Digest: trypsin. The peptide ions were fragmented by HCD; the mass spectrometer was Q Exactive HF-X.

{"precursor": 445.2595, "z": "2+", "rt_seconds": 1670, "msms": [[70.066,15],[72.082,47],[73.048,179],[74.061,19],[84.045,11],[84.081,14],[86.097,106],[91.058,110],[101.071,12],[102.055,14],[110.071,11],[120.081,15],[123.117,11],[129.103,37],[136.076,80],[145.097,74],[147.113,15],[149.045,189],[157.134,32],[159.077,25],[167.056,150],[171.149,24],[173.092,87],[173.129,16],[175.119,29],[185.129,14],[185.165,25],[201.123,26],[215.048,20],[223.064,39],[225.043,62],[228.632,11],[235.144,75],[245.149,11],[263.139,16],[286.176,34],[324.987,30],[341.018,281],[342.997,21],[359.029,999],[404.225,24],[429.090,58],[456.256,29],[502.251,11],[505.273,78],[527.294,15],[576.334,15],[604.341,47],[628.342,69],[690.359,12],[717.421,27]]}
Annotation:
ion	m/z
Imm-L/I	86.097
b2	173.092
y5	505.273
a2	145.097
y6	604.341
Imm-V	72.082
b3	286.176
y1	175.119
y7	717.421
y4	404.225
a1	74.061
Peptide: TALVTGATR - 99%
Elemental formula: C37H68N12O13
Calculated mass: 888.5029 Da
Error: +1.8 ppm
Explained intensity: 17%
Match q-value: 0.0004
Order not shown by the fragments: T1-A2, G6-T8